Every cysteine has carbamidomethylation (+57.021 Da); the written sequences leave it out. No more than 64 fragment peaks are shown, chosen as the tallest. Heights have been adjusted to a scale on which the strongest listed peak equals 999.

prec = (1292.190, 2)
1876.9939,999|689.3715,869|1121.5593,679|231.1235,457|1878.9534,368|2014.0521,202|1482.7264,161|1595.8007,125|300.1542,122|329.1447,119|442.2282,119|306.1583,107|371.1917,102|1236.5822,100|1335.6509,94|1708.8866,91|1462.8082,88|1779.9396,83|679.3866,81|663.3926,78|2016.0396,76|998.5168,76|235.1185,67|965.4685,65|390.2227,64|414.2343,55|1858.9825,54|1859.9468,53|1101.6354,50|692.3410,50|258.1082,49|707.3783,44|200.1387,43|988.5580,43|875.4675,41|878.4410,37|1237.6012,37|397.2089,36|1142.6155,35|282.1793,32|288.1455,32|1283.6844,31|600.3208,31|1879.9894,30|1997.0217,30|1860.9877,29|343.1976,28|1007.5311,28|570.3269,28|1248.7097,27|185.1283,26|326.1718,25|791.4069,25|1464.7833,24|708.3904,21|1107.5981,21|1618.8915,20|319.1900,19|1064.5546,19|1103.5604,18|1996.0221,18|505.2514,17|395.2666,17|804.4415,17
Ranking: no confident match

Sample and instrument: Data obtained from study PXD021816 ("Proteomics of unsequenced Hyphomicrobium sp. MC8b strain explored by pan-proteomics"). Taxon: Hyphomicrobium sp. MC8b. Sample details: strain: MC8b; material: cells; medium: mineral minimal medium; time: exponential phase; genome: PRJEB40967. Enzymatic digestion was performed using trypsin. The measurements were made on Q Exactive HF.